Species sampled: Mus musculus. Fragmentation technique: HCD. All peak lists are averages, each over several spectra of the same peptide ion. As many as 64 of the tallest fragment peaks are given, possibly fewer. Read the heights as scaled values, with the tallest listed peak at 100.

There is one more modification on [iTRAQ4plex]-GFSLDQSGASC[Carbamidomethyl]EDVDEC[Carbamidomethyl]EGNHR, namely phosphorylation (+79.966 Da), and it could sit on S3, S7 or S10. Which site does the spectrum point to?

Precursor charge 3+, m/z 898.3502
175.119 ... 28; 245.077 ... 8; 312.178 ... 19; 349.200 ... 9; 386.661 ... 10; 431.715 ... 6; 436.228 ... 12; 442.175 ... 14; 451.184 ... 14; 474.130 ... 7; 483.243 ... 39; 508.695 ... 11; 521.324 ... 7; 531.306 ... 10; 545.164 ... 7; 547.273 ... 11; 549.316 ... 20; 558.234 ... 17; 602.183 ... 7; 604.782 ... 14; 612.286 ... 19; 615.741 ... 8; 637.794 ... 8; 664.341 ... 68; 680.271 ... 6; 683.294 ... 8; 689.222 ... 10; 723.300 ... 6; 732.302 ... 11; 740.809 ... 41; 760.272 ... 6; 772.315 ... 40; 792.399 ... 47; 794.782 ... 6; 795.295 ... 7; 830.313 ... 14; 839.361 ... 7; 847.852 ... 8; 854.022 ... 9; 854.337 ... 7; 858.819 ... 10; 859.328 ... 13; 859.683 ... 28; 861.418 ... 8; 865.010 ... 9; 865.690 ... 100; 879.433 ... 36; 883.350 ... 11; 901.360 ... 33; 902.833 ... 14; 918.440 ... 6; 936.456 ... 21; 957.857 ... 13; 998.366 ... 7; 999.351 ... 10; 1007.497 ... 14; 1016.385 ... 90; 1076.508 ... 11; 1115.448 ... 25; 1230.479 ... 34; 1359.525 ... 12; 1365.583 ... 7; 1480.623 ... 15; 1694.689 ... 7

The signal assigned to b7 at 879.433, b8 at 936.456 and b9 at 1007.497 is compatible with S10 and not with S7. Take b5 at 664.341, b6 at 792.399 and b7 at 879.433: this evidence fits S10 and not S3. Assigned site S10: [iTRAQ4plex]-GFSLDQSGAS[Phospho]C[Carbamidomethyl]EDVDEC[Carbamidomethyl]EGNHR.

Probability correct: 0.99
Assigned peaks: y1 (175.119); int ED (245.077); y2 (312.178); b2 (349.200); y6²⁺ (386.661); b3 (436.228); y7-H2O²⁺ (442.175); y7²⁺ (451.184); y4 (483.243); y8²⁺ (508.695); a4 (521.324); b4-H2O (531.306); b4 (549.316); y9²⁺ (558.234); y5 (612.286); y10²⁺ (615.741); b5 (664.341); y11²⁺ (680.271); y12²⁺ (760.272); y6 (772.315); b6 (792.399); y13-H3PO4²⁺ (794.782); y13-H3PO4²⁺ M+1 (795.295); y14-H3PO4²⁺ (830.313); y15-H3PO4²⁺ (858.819); y15-H3PO4²⁺ M+1 (859.328); b7-H2O (861.418); precursor-H3PO4³⁺ (865.690); b7 (879.433); y7-H2O (883.350); y7 (901.360); b8-H2O (918.440); b8 (936.456); y8-H2O (998.366); y8-NH3 (999.351); b9 (1007.497); y8 (1016.385); b10-H3PO4 (1076.508); y9 (1115.448); y10 (1230.479); y11 (1359.525); b12-H3PO4 (1365.583); b13-H3PO4 (1480.623); b15-H3PO4 (1694.689)